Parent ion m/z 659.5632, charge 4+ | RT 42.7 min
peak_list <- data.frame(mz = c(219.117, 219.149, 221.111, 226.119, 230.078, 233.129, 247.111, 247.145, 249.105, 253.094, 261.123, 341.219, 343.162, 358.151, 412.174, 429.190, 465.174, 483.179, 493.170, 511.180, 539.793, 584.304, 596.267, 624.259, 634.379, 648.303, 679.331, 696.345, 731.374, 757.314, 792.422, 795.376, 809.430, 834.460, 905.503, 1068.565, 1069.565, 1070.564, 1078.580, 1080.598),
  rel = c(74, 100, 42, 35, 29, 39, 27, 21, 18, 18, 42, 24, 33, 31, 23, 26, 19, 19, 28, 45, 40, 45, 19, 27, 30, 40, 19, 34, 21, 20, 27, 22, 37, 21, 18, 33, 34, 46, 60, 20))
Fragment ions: 219.149 [a2], 247.145 [b2], 584.304 [y5-CH4SO], 648.303 [y5], 679.331 [b11²⁺], 731.374 [y6-CH4SO], 757.314 [b6], 795.376 [y6]
ID: FVEEDHIPYINAFQHFPEQM(ox)K
Match confidence: 0.90
Molecular formula: C122H171N29O35S
Precursor mass error: +0.9 ppm
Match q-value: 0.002
Source protein: TATA box-binding protein-associated factor RNA polymerase I subunit B (TAF1B, Q53T94)
Position in protein: 237-257
Taxon: Homo sapiens
Precursor neutral mass: 2634.224 Da
Order not shown by the fragments: F1-V2, E3-H6, I7-N11, A12-H15, P17-K21

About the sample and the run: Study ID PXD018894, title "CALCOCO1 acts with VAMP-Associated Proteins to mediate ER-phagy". The specimen is from Homo sapiens. Recorded for this sample: strain: Flp-In T-REx HEK293; material: cell lysate; genotype: stable expression of EGFP-CALCOCO1; treatment: bait: EGFP-CALCOCO1; extract: GFP immunoprecipitate. The digesting enzyme was trypsin. Instrument: Q Exactive; fragmentation: HCD.